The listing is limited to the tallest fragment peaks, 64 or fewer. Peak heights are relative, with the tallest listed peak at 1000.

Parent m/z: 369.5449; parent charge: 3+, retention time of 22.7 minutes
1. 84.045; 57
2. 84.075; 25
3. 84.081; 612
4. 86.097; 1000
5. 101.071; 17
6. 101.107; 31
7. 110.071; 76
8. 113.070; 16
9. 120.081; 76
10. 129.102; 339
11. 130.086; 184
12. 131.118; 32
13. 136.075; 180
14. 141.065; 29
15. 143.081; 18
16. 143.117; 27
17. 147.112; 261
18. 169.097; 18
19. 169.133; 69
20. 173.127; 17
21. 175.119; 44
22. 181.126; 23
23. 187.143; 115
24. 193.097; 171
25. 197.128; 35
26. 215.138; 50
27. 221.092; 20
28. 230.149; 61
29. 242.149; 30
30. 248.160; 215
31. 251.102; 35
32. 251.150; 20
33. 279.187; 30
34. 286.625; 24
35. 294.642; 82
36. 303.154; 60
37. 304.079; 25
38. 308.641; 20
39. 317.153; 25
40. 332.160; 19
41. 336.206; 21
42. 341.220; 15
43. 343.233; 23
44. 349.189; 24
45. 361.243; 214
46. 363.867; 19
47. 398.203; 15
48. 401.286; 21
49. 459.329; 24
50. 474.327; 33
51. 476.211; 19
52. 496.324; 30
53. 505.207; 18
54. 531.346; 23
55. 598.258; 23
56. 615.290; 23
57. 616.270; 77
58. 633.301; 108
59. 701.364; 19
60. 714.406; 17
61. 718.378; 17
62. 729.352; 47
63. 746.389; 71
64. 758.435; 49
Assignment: KGYSGT[Dehydrated]GILTK
Confidence: moderate, 70%
Could also be: KGYS[Dehydrated]GTGILTK (very weak, 20%)
The doubt is over which residue is modified.
Neutral mass: 1105.613 Da
Matched peaks (best match):
m/z 84.081: imm. K-17
m/z 86.097: imm. L/I
m/z 101.107: a1
m/z 113.070: internal-GT[Dehydrated]-28
m/z 129.102: y1-18
m/z 130.086: y1-17
m/z 136.075: imm. Y
m/z 141.065: internal-GT[Dehydrated]
m/z 147.112: y1
m/z 169.097: b2-17
m/z 181.126: y3^2
m/z 187.143: internal-LT-28
m/z 193.097: internal-GY-28
m/z 197.128: internal-LT-18
m/z 215.138: internal-LT
m/z 221.092: internal-GY
m/z 230.149: y2-18
m/z 248.160: y2
m/z 251.102: internal-YS
m/z 308.641: b7-17^2
m/z 317.153: b7^2
m/z 332.160: b3-17
m/z 336.206: y7^2
m/z 343.233: y3-18
m/z 349.189: b3
m/z 361.243: y3
m/z 363.867: parent-17^3
m/z 474.327: y4
m/z 476.211: b5-17
m/z 531.346: y5
m/z 615.290: b7-18
m/z 616.270: b7-17
m/z 633.301: b7
m/z 729.352: b8-17
m/z 746.389: b8
m/z 758.435: y8

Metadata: Sample origin: Maribacter sp. MAR_2009_72. Sample details: strain: MAR_2009_72 (DSM 29384); material: cells; medium: HaHa_100V with 0.3 g/L casamino acids; treatment: galactose; dose: 2 g/L; time: harvest at OD600 0.25. Enzyme used for proteolysis: trypsin. Run on Q Exactive HF, fragmented with HCD.